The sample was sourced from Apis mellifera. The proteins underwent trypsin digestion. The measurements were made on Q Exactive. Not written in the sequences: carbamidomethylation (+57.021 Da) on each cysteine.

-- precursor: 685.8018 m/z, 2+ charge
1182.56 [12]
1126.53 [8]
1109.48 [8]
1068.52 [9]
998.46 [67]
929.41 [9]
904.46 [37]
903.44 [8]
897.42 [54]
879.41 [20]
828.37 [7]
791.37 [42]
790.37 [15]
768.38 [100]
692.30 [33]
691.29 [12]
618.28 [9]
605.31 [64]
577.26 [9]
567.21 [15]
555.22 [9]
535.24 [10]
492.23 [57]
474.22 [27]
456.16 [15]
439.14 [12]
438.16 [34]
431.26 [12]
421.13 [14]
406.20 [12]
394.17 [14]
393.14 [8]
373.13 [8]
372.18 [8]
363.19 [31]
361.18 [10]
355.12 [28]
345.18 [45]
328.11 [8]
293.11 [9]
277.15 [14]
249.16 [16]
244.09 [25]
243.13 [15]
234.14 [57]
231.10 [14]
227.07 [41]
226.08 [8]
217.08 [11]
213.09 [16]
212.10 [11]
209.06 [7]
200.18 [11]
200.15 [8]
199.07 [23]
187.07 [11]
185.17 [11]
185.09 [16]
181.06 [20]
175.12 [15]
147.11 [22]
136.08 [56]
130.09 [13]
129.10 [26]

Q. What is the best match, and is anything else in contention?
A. EDQTEYLEESK
Chance of being right: 99%

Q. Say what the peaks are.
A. 129.10 y1-H2O; 130.09 y1-NH3; 136.08 Y immonium; 147.11 y1; 213.09 TE-H2O internal; 217.08 a2; 227.07 b2-H2O; 231.10 TE internal; 234.14 y2; 243.13 LE internal; 244.09 DQ internal; 249.16 YL-CO internal; 277.15 YL internal; 293.11 EY internal; 345.18 y3-H2O; 355.12 b3-H2O; 363.19 y3; 372.18 LEE internal; 373.13 b3; 406.20 EYL internal; 474.22 y4-H2O; 492.23 y4; 535.24 EYLE internal; 605.31 y5; 768.38 y6; 879.41 y7-H2O; 897.42 y7; 998.46 y8; 1126.53 y9